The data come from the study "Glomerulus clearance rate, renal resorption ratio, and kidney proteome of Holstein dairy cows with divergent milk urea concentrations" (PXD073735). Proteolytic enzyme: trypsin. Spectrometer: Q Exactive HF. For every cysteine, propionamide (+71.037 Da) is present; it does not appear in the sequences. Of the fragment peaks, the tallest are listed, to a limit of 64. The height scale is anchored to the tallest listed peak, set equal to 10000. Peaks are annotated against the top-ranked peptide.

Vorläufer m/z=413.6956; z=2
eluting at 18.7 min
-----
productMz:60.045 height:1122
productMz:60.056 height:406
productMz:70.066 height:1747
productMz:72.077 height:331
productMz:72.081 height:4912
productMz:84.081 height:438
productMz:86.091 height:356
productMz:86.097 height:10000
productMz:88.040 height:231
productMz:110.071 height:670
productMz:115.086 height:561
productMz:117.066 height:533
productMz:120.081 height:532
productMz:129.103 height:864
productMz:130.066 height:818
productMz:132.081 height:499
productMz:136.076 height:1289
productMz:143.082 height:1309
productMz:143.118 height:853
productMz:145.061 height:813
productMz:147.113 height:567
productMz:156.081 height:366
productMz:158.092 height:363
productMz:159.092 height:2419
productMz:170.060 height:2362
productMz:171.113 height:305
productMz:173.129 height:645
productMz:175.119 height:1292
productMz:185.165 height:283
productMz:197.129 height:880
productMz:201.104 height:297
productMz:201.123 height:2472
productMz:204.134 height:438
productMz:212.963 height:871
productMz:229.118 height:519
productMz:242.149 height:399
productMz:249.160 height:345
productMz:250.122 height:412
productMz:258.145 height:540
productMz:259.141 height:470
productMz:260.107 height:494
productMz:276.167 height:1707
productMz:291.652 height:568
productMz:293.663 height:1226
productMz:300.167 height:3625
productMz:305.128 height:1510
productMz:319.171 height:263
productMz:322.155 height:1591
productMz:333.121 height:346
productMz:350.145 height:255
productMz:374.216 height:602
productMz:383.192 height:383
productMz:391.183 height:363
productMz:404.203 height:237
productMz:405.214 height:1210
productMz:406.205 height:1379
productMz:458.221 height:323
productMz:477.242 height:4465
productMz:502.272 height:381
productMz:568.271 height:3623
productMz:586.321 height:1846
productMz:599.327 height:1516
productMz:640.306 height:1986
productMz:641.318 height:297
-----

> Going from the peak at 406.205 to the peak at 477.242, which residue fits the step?
Peak-to-peak difference 71.037; matches alanine (A), residue mass 71.037.

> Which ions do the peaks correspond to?
- y1, 175.119
- y3, 319.171
- y4, 406.205
- y5, 477.242
- y6, 640.306
- b2, 350.145
- y1-NH3, 158.092
- a2, 322.155
- imm(S), 60.045
- imm(Y), 136.076
- imm(W), 159.092

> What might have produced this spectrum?
WYASSGR [99%]

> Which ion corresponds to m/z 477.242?
The peak at m/z 477.242 is the ion y5, which here means the last 5 residues (ASSGR), charge 1+.

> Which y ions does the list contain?
y1, y3, y4, y5 and y6.

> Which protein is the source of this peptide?
Solute carrier family 22 member 6 (SLC22A6, Q864Z3), residues 274 to 280.